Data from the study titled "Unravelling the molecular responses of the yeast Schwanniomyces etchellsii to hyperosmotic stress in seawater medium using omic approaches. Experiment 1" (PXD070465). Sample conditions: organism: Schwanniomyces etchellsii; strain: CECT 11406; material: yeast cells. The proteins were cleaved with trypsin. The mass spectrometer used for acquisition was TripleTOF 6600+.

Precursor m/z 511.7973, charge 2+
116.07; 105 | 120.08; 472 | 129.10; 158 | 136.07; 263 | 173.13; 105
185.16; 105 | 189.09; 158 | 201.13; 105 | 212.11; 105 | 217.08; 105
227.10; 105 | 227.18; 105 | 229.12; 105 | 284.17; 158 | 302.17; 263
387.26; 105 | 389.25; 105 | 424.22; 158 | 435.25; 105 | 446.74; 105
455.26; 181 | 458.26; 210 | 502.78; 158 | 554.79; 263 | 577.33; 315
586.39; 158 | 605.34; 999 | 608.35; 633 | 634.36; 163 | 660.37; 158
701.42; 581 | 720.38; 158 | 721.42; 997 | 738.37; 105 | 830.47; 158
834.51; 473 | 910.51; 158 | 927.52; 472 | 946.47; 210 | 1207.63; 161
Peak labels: 608.35 [y6], 721.42 [y7], 834.51 [y8], 189.09 [b2], 302.17 [b3], 120.08 [Imm-F]
Proposed peptides:
* STIIGGFLSK - 0.90
Molecular formula: C47H79N11O14
Theoretical neutral mass: 1021.5808 Da
Error: -0.7 ppm
Matched intensity: 31%
Cleavages seen: 3 of 9
Neutral mass: 1021.580 Da
Order taken from the database: S1-T2, G5-K10
Further peaks fit a co-eluting peptide: KLESFPEDLNVLK (3+, m/z 511.28): 458.26 [b4], 605.34 [b5], 701.42 [y6], 830.47 [y7], 927.52 [y8]